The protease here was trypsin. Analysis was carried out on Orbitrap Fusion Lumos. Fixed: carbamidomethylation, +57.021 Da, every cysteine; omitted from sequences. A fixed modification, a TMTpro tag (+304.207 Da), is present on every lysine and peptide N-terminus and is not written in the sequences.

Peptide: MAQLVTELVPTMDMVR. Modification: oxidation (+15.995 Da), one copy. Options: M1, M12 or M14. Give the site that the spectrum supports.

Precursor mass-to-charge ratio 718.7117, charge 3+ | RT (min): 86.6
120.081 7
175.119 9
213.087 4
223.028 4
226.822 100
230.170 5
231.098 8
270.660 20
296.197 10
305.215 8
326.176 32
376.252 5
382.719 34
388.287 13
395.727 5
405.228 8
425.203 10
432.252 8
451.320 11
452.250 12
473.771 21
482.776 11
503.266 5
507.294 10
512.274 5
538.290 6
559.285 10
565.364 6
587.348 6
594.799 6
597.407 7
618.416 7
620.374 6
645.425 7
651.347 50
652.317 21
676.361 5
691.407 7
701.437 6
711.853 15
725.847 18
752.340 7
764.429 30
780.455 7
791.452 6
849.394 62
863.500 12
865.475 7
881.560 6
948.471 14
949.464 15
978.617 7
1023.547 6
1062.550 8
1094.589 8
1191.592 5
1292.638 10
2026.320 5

Supporting ion data: b3 at 651.347, b4 at 764.429 and y7 at 849.394. Fit: M1, not M12. b3 at 651.347, b4 at 764.429 and y7 at 849.394: consistent with M1, not with M14. The modification is assigned to M1: M(+15.99)AQLVTELVPTMDMVR.

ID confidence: almost certain, 99%
Ions assigned: 175.12: y1, 305.22: whole tag, 405.23: y3, 425.20: y7 2+, 452.25: b1, 587.35: b3-CH4SO, 651.35: b3, 752.34: y6, 764.43: b4, 849.39: y7, 863.50: b5, 948.47: y8